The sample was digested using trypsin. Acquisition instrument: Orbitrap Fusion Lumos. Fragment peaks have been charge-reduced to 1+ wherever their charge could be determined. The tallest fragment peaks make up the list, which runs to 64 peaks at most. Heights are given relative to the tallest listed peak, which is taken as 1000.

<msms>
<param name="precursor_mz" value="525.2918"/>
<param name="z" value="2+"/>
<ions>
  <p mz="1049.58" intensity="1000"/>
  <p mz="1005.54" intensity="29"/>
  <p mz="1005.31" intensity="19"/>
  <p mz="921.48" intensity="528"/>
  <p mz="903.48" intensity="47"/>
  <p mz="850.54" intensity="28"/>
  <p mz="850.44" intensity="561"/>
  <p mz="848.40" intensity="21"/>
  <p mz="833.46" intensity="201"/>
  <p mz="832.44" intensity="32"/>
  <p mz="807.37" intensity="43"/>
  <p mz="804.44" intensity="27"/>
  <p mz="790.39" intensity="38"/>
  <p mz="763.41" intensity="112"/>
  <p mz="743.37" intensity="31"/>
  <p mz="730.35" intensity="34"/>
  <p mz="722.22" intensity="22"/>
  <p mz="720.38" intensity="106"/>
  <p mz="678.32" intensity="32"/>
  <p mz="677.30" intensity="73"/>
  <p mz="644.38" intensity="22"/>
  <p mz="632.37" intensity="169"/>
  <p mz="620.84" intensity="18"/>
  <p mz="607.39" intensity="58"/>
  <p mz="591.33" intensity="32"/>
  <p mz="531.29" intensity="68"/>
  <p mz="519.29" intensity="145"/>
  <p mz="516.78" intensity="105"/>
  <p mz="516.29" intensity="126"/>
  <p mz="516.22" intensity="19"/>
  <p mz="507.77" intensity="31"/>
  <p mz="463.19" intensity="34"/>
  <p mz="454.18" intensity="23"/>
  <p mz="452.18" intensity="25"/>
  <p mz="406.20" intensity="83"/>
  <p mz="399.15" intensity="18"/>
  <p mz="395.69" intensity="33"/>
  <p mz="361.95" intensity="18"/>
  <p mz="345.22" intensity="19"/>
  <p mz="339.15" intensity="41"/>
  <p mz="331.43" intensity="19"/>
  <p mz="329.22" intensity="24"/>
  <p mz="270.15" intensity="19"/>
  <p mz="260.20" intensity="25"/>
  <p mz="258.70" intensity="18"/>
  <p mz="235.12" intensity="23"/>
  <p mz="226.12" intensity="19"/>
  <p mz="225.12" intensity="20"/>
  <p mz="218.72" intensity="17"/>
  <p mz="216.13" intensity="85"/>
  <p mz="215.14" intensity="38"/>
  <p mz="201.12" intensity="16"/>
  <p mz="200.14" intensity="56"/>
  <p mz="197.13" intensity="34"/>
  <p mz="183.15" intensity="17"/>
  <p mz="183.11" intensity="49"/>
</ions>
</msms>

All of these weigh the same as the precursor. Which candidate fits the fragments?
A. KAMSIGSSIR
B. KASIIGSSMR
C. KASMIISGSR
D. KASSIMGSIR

Option C. How many b and y ions does each candidate match? 6 for A, 4 for B, 9 for C and 4 for D.

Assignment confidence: near certain, 99%
Assigned peaks: b2-NH3 at 183.11 | b2 at 200.14 | IS internal at 201.12 | b3-NH3 at 270.15 | y4 at 406.20 | prec-H2O(2+) at 516.29 | prec-NH3(2+) at 516.78 | y5 at 519.29 | b5 at 531.29 | y6 at 632.37 | b6 at 644.38 | y7 at 763.41 | y8-H2O at 832.44 | y8 at 850.44 | y9-H2O at 903.48 | y9 at 921.48 | prec at 1049.58